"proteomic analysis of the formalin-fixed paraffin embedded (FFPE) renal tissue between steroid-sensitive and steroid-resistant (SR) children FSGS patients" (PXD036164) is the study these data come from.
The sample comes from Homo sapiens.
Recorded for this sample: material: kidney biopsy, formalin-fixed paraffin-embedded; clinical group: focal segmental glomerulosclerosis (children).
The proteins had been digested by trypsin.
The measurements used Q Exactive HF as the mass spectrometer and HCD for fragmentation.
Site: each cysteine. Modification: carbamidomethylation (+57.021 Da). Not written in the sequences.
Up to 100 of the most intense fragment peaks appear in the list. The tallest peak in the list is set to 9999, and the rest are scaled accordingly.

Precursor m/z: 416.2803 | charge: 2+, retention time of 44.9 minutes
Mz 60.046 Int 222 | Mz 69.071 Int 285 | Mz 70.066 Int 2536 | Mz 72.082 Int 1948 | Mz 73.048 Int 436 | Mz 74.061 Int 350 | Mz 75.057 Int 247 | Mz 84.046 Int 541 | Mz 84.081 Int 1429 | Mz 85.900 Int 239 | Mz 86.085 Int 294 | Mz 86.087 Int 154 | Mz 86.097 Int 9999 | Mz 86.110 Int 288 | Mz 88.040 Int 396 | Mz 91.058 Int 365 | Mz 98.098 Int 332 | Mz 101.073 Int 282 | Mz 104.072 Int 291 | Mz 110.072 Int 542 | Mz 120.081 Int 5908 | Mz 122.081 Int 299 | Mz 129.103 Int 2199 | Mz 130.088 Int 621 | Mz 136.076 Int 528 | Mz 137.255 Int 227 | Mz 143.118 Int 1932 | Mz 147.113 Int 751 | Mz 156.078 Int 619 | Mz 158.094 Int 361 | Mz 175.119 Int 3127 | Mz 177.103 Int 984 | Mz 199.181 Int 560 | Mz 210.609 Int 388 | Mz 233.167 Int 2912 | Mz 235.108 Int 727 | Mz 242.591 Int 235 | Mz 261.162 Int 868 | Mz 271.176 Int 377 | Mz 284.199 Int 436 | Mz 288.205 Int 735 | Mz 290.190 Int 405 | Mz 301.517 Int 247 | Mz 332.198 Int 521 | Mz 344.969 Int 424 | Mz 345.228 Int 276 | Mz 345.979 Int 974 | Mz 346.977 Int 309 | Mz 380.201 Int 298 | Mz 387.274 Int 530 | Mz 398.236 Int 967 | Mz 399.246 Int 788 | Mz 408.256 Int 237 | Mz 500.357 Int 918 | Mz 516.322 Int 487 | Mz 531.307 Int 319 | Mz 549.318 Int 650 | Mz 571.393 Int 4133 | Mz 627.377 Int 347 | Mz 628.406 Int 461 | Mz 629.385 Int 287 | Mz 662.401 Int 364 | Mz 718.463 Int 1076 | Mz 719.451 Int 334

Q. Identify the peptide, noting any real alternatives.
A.
* LFALVLR (prob. 0.99)

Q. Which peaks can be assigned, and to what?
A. 72.08 immonium V | 86.10 immonium L/I | 120.08 immonium F | 158.09 y(1)-NH3 | 175.12 y(1) | 233.17 a(2) | 261.16 b(2) | 271.18 y(2)-NH3 | 284.20 ALV internal | 288.21 y(2) | 332.20 b(3) | 387.27 y(3) | 500.36 y(4) | 571.39 y(5) | 718.46 y(6)

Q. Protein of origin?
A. Integrator complex subunit 6-like (INTS6L, Q5JSJ4), residues 168 to 174 (not unique: other genes encoding it, 1).

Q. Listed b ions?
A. b2 and b3.

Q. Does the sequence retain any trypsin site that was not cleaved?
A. No site was missed.

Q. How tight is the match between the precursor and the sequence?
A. The theoretical m/z is 416.2762, which gives an error of +9.9 ppm.